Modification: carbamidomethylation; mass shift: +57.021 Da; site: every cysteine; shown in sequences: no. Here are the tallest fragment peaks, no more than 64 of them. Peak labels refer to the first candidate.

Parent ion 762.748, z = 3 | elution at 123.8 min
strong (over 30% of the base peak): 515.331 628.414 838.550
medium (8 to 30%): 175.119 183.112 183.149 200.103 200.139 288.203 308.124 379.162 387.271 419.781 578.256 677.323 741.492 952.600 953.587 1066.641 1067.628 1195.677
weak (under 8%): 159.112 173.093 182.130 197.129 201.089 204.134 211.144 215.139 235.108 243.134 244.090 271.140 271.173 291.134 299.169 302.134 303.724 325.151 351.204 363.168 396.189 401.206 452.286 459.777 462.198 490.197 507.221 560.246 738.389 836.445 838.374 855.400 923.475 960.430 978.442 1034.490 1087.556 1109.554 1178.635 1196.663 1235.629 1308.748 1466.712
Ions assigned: 173.093 is internal TA, 175.119 is y1, 183.149 is internal PL-CO, 200.103 is internal AQ, 201.089 is internal AE, 211.144 is internal PL, 215.139 is internal EL-CO, 235.108 is internal YA, 243.134 is internal EL, 271.140 is internal AQA, 271.173 is y2-NH3, 288.203 is y2, 299.169 is internal QAV, 302.134 is internal TAE, 308.124 is b3, 363.168 is internal YAQ, 379.162 is b4, 387.271 is y3, 401.206 is internal VTAE, 419.781 is y7^2+, 452.286 is internal PLIQ, 490.197 is b5-NH3, 507.221 is b5, 515.331 is y4, 560.246 is b6-H2O, 578.256 is b6, 628.414 is y5, 677.323 is b7, 741.492 is y6, 838.550 is y7, 952.600 is y8, 960.430 is b10-H2O, 978.442 is b10, 1066.641 is y9, 1195.677 is y10, 1308.748 is y11
Candidate peptides: {"SGYAQAVTAELENNPLIQVIR": 0.90}
PTMs: none | Molecular formula: C100H164N28O33 | Theoretical neutral mass: 2285.2016 Da | Explained intensity: 77% | Bonds covered: 16 of 20 | Neutral mass: 2285.222 Da | Residues whose order the peaks leave open: S1-Y3, T8-E10

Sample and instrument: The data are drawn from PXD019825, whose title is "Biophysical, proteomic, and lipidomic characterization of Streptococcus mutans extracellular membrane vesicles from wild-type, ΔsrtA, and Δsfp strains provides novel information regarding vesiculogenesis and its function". The sample is from Streptococcus mutans serotype C. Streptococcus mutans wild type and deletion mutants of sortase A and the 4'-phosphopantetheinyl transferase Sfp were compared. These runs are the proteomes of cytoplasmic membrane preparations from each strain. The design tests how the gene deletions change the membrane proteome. Conditions of this sample: material: cytoplasmic membrane; medium: Terleckyj defined medium; genotype: sfp deletion. The digestion used trypsin. Acquisition was done on Q Exactive HF.